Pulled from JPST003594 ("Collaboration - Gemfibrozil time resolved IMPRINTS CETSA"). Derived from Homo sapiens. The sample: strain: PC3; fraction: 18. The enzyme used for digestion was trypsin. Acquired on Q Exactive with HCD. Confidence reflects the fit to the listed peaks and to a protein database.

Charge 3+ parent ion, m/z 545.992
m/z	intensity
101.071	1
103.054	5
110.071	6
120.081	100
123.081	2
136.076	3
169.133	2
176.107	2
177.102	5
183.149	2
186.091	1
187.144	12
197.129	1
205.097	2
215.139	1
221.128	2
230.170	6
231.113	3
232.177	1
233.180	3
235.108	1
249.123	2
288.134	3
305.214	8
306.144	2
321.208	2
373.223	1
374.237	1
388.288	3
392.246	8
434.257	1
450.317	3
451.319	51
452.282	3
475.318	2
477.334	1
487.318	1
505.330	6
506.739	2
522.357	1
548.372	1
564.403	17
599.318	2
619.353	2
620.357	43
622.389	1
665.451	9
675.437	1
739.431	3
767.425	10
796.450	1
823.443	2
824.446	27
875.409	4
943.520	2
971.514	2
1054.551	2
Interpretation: [+304.2071]-SLDFGFTIK[+304.2071]
P(correct): 99%
PTMs: a TMTpro tag on the N-terminus and a TMTpro tag on K9; Bonds covered: 8 of 8; Protein match: LIM domain only protein 7 (LMO7, Q8WWI1); Protein positions: 1052-1060; Species: Homo sapiens; Precursor neutral mass: 1634.954 Da; Order not fixed by the main ion series: none
Peaks accounted for:
101.071	1	?
103.054	5	?
110.071	6	?
120.081	100	imm. F
123.081	2	?
136.076	3	?
169.133	2	?
176.107	2	?
177.102	5	FG-CO internal
183.149	2	?
186.091	1	?
187.144	12	TI-CO internal
197.129	1	TI-H2O internal
205.097	2	FG internal
215.139	1	TI internal
221.128	2	FT-CO internal
230.170	6	?
231.113	3	FT-H2O internal
232.177	1	?
233.180	3	?
235.108	1	?
249.123	2	FT internal
288.134	3	GFT-H2O internal
305.214	8	whole tag
306.144	2	GFT internal
321.208	2	?
373.223	1	?
374.237	1	?
388.288	3	?
392.246	8	b1
434.257	1	?
450.317	3	?
451.319	51	y1
452.282	3	?
475.318	2	?
477.334	1	a2
487.318	1	b2-H2O
505.330	6	b2
506.739	2	?
522.357	1	?
548.372	1	?
564.403	17	y2
599.318	2	?
619.353	2	?
620.357	43	b3
622.389	1	?
665.451	9	y3
675.437	1	?
739.431	3	a4
767.425	10	b4
796.450	1	a5
823.443	2	?
824.446	27	b5
875.409	4	?
943.520	2	a6
971.514	2	b6
1054.551	2	b7-H2O